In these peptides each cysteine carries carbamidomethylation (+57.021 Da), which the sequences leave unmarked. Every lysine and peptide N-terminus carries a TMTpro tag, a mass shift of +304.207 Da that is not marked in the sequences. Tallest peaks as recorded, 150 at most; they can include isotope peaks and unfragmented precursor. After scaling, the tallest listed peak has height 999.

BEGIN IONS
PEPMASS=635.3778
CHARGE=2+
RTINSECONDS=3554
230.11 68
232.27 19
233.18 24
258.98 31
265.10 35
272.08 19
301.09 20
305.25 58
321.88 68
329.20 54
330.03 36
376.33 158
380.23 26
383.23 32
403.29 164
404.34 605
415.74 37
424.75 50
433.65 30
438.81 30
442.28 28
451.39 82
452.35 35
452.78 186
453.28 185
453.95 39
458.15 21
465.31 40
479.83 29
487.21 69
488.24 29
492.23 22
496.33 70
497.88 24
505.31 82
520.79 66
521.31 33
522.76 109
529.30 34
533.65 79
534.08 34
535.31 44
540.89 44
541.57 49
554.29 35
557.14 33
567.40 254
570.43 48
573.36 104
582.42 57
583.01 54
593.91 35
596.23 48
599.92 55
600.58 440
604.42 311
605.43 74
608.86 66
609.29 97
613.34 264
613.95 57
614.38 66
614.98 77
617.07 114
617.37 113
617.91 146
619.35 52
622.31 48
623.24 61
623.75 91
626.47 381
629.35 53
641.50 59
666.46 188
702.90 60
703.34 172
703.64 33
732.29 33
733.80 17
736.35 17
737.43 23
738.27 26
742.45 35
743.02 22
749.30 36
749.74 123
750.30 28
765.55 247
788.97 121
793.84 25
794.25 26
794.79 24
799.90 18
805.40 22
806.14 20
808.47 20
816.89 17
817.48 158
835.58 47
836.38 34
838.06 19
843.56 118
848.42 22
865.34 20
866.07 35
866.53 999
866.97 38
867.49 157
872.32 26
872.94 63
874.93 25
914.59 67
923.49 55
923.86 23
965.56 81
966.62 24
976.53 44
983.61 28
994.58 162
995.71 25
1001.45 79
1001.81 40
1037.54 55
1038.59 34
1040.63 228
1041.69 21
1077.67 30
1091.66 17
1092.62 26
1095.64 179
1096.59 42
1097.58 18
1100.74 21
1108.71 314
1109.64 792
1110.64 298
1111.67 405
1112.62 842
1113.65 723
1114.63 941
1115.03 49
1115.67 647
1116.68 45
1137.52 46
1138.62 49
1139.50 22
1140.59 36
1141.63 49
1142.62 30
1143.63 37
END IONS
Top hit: VYVVTGATR
Reliability: 99%
Lower-ranked matches: none
Modified residues: only the fixed ones | Chemical formula: C51[13C]7H97N13[15N]2O16 | Precursor error: -0.2 ppm | Bonds covered: 6 of 8 | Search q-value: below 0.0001 | Order taken from the database: T5-A7
Ion assignments: 866.53 is y8 | 404.34 is b1 or y4 | 626.47 is parent-H2O++ | 604.42 is y6 | 567.40 is b2 | 765.55 is b4 | 666.46 is b3 | 1095.64 is b8 | 703.34 is y7 | 994.58 is b7 | 376.33 is a1 | 505.31 is y5 | 605.43 is y6 M+1 | 329.20 is y3-H2O | 1096.59 is b8 M+1 | 1077.67 is b8-H2O | 995.71 is b7 M+1

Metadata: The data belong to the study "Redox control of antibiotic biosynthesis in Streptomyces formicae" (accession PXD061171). Biological source: Streptomyces formicae. Recorded for this sample: material: whole-cell biomass; medium: SFM agar; time: 5 days growth. Protease used: trypsin. Which instrument and fragmentation? Orbitrap Eclipse and CID. Fragments were measured at unit resolution, so match them within 0.5 m/z.